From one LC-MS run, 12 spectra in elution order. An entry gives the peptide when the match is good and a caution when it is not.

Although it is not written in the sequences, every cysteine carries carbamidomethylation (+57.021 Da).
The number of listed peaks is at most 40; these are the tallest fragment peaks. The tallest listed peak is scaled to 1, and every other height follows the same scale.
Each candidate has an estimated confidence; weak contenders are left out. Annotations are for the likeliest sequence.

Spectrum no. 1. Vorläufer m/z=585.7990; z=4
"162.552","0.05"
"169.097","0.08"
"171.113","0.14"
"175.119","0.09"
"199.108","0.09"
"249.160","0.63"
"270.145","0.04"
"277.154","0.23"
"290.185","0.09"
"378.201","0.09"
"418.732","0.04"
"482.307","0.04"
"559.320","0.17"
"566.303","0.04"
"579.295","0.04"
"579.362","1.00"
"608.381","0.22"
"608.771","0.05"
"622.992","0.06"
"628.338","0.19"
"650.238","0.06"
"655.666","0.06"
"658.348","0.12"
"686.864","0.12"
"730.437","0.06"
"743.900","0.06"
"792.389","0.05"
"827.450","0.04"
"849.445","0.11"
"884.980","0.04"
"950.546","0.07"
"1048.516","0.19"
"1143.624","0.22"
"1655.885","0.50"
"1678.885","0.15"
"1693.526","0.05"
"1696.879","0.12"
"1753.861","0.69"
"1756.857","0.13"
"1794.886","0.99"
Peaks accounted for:
169.097: int PA
171.113: int TP-CO
175.119: y1
199.108: int TP
249.160: a2
270.145: int TPA
277.154: b2
290.185: y5²⁺
378.201: b3
482.307: y4
579.362: y5
827.450: y7-NH3
1143.624: y10
1794.886: y16
Best candidate: YITPAPSAKTS[+79.9663]PTTHQPPPIR
Match probability: 60%
Not ruled out: YITPAPS[+79.9663]AKTSPTTHQPPPIR - 15%; YITPAPSAKT[+79.9663]SPTTHQPPPIR - 10%

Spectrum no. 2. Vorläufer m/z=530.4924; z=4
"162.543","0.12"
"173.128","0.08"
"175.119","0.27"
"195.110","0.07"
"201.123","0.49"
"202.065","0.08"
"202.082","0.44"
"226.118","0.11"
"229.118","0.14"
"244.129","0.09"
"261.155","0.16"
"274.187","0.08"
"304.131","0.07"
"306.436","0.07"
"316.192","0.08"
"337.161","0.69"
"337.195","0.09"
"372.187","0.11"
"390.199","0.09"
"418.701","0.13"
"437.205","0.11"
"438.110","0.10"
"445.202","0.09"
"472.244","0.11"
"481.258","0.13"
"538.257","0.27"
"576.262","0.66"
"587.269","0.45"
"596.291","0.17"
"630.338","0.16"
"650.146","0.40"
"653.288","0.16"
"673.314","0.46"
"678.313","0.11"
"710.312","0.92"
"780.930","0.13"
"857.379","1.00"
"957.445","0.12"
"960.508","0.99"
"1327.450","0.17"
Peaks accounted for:
201.123: a2
229.118: b2
244.129: y2-NH3
261.155: y2
337.161: y6²⁺
372.187: y3-H2O
390.199: y3
472.244: b4
576.262: y5
587.269: b5
673.314: y6
Best candidate: DLKDDMQDKVEEPGEENK
Match probability: 90%
Not ruled out: none
Chemical formula: C86H139N23O37S

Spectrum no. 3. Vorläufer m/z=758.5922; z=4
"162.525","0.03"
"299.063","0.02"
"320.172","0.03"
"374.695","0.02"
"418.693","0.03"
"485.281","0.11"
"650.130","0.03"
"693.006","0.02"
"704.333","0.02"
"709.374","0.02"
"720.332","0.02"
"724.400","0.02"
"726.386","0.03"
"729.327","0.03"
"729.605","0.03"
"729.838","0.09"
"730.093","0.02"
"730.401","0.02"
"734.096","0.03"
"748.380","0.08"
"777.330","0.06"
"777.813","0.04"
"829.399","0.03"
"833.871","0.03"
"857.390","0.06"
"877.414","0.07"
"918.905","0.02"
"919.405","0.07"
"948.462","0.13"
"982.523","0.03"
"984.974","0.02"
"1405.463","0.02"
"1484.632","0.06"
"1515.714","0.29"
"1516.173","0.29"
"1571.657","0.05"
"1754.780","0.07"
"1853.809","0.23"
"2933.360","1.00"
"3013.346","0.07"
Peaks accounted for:
320.172: b2
374.695: y7-H3PO4²⁺
485.281: y4
720.332: b6
729.327: b19³⁺
734.096: precursor-H3PO4⁴⁺
748.380: y7-H3PO4
777.330: b13-H2O²⁺
829.399: a7
833.871: b14-H2O²⁺
857.390: b7
948.462: y9-H3PO4
1484.632: b12
1516.173: precursor²⁺
1571.657: b13
Best candidate: YRPSSEHHNDNFSLSTIAEGS[+79.9663]HPNVR
Match probability: 80%
Not ruled out: YRPSSEHHNDNFS[+79.9663]LSTIAEGSHPNVR - 5%

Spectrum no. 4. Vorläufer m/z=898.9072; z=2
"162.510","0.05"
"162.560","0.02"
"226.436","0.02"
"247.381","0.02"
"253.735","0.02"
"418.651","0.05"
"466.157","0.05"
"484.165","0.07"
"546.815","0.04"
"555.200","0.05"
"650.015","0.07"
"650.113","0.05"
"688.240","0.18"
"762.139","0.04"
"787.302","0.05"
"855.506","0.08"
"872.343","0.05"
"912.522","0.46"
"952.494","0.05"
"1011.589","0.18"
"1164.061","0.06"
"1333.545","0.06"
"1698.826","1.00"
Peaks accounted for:
688.240: b7-H3PO4
787.302: b8-H3PO4
855.506: y8
912.522: y9
1011.589: y10
Best candidate: [+42.0106]-S[+79.9663]DSSTADVGPVEAGVRK
Match probability: 30%
Not ruled out: [+42.0106]-SDSS[+79.9663]TADVGPVEAGVRK - 15%; [+42.0106]-SDS[+79.9663]STADVGPVEAGVRK - 5%; [+42.0106]-SDSST[+79.9663]ADVGPVEAGVRK - 5%

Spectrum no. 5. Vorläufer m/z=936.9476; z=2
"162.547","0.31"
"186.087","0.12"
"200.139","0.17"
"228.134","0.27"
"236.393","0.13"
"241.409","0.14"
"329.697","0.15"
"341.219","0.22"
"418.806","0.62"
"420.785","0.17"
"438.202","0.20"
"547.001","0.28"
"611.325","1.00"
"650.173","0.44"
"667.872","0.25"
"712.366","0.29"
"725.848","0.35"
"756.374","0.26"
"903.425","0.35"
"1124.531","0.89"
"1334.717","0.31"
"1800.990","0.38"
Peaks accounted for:
200.139: a2
228.134: b2
341.219: b3
611.325: y5
712.366: y6
1124.531: y10
Best candidate: NIIVQT[+79.9663]PEGETPPQNR
Match probability: 90%
Not ruled out: none
Chemical formula: C76H126N23O30P

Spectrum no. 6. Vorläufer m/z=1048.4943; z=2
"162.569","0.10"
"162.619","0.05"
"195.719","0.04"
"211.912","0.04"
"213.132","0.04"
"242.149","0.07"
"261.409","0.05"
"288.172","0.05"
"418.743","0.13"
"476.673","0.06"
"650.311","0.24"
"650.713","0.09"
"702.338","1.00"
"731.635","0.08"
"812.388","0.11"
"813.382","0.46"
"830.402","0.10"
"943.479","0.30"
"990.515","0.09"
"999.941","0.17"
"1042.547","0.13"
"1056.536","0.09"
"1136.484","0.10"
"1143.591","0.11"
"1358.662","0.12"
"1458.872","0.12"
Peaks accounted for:
242.149: b2
702.338: y6
812.388: y7-H2O
830.402: y7
943.479: y8
1042.547: y9
1136.484: b10-NH3
1143.591: y10
Best candidate: LQS[+79.9663]TDLSQTVIQPDNQTK
Match probability: 55%
Not ruled out: LQST[+79.9663]DLSQTVIQPDNQTK - 30%; LQSTDLS[+79.9663]QTVIQPDNQTK - 5%

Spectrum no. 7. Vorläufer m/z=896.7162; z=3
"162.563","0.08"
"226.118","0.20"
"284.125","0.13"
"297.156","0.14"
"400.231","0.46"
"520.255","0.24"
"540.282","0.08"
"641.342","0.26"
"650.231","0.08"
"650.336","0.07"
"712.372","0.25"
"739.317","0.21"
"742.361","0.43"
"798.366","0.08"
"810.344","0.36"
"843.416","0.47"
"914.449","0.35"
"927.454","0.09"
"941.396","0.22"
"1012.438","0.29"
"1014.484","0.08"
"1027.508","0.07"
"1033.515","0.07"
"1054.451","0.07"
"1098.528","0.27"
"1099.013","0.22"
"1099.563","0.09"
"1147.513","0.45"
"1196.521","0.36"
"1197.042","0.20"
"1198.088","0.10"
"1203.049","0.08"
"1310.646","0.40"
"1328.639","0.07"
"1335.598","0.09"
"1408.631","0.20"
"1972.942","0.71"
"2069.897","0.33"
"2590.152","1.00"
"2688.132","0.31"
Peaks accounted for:
226.118: int PQ
284.125: int PDA
297.156: b3
400.231: y3
520.255: b6-H3PO4
540.282: y5-H3PO4
641.342: y6-H3PO4
712.372: y7-H3PO4
739.317: y6
810.344: y7
843.416: y8-H3PO4
914.449: y9-H3PO4
941.396: y8
1012.438: y9
1054.451: b10-H3PO4
1147.513: y21-H3PO4²⁺
1310.646: y13-H3PO4
1408.631: y13
1972.942: y18-H3PO4
2688.132: precursor
Best candidate: APQPGS[+79.9663]PNYCKPDALAMATAS[+79.9663]PQR
Match probability: 85%
Not ruled out: none
Chemical formula: C107H172N32O41P2S2

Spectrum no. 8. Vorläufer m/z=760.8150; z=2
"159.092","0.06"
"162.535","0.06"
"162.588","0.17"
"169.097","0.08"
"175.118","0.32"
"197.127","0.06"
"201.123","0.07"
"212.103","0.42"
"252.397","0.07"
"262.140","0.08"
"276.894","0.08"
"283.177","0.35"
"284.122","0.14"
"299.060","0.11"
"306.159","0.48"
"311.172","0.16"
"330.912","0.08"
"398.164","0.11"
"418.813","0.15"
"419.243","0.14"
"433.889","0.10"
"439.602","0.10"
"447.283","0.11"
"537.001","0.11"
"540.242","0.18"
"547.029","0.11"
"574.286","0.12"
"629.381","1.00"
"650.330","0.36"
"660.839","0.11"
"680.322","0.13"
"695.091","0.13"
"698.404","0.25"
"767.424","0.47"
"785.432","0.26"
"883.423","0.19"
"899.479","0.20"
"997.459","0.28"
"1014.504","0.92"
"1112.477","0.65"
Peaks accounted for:
175.118: y1
212.103: b3-H3PO4
306.159: y2
311.172: b4-H3PO4
419.243: y3
540.242: b6-H3PO4
629.381: y5
698.404: y6-H3PO4
785.432: y7-H3PO4
899.479: y8-H3PO4
997.459: y8
1014.504: y9-H3PO4
1112.477: y9
Best candidate: AAS[+79.9663]VDNSS[+79.9663]PLLMR
Match probability: 98%
Not ruled out: none
Chemical formula: C56H99N17O26P2S

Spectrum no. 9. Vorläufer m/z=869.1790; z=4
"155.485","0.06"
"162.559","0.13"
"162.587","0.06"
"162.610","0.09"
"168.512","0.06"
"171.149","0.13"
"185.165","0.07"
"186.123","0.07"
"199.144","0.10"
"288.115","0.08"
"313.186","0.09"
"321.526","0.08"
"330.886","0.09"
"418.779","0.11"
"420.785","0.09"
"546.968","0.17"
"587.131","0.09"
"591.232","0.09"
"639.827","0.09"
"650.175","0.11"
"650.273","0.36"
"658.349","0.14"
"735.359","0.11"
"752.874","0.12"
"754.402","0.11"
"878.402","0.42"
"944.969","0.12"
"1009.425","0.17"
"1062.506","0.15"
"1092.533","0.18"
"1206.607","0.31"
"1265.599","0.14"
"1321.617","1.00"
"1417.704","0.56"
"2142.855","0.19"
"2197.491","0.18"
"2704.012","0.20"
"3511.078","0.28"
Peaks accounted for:
171.149: a2
199.144: b2
313.186: int PSK
658.349: y6
878.402: y16²⁺
1009.425: y9
1092.533: y31³⁺
1206.607: b11
1321.617: y12
1417.704: b14-H2O
Best candidate: VVEQELAHSVNASAAVLSEAFPSKPSS[+79.9663]PEGLSR
Match probability: 50%
Not ruled out: VVEQELAHSVNASAAVLSEAFPSKPS[+79.9663]SPEGLSR - 5%

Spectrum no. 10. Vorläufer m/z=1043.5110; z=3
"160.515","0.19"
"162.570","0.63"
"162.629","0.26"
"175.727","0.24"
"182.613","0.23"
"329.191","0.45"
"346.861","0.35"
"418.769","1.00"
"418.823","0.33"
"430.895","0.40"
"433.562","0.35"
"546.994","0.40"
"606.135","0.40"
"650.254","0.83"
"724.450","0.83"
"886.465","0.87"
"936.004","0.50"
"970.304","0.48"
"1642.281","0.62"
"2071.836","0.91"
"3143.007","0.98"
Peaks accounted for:
329.191: y3
724.450: y7
886.465: y17²⁺
936.004: y18²⁺
Best candidate: QES[+79.9663]CLFNLSVVPSGYSEISNIPLGKPGR
Match probability: 45%
Not ruled out: QESCLFNLS[+79.9663]VVPSGYSEISNIPLGKPGR - 15%

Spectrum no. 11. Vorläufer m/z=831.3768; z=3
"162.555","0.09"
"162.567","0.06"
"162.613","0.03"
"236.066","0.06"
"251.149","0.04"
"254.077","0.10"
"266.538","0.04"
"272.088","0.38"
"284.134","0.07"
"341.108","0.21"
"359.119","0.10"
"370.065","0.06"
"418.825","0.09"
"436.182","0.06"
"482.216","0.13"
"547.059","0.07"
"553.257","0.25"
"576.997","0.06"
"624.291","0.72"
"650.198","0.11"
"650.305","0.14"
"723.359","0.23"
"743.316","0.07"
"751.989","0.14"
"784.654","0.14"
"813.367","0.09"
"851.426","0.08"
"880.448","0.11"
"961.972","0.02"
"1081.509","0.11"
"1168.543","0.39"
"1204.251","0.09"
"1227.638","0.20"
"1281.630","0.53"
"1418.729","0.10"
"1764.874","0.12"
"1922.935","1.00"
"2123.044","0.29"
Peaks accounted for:
251.149: int LH
272.088: b3-H3PO4
359.119: b4-H3PO4
370.065: b3
482.216: y3
553.257: y4
624.291: y5
723.359: y6
851.426: y7
880.448: y15²⁺
961.972: y16²⁺
1081.509: y9
1168.543: y10
1281.630: y11
1922.935: y16
2123.044: y18
Best candidate: S[+79.9663]SDSIYDLLHLSTEQVAAFCR
Match probability: 50%
Not ruled out: SS[+79.9663]DSIYDLLHLSTEQVAAFCR - 45%

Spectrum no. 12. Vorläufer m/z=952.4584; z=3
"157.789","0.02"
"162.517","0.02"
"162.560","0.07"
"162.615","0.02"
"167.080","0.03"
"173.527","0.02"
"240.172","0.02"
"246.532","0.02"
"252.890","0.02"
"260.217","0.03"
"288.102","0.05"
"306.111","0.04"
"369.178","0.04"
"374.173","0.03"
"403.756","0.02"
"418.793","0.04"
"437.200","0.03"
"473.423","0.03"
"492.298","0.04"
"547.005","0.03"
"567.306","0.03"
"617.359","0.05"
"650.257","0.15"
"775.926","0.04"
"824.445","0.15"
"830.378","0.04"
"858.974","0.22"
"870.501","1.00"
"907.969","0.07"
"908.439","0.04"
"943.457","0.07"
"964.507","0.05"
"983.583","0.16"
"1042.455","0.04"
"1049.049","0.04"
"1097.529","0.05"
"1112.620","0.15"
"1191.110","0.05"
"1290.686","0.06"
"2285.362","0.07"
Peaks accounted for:
288.102: b3-H2O
306.111: b3
369.178: int PGVD
492.298: y9²⁺
617.359: y5
830.378: b9-H3PO4
858.974: y16-H3PO4²⁺
870.501: y8
907.969: y16²⁺
943.457: b10-H3PO4
964.507: y17²⁺
983.583: y9
1112.620: y10
1191.110: y22-H3PO4²⁺
Best candidate: SSMAGLS[+79.9663]VDIPS[+79.9663]PLEVELPGVDVQKK
Match probability: 85%
Not ruled out: none
Chemical formula: C118H201N29O46P2S

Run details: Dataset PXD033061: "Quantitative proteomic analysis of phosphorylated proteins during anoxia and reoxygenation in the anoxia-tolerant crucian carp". Sample species: Carassius carassius. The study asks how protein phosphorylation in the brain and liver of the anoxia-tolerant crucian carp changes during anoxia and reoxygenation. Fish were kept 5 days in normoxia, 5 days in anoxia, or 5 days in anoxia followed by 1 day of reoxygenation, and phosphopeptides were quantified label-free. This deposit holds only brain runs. Sample details: material: brain; extract: phosphopeptides (TiO2 enrichment). The enzyme used for digestion was trypsin. MS instrument: Q Exactive.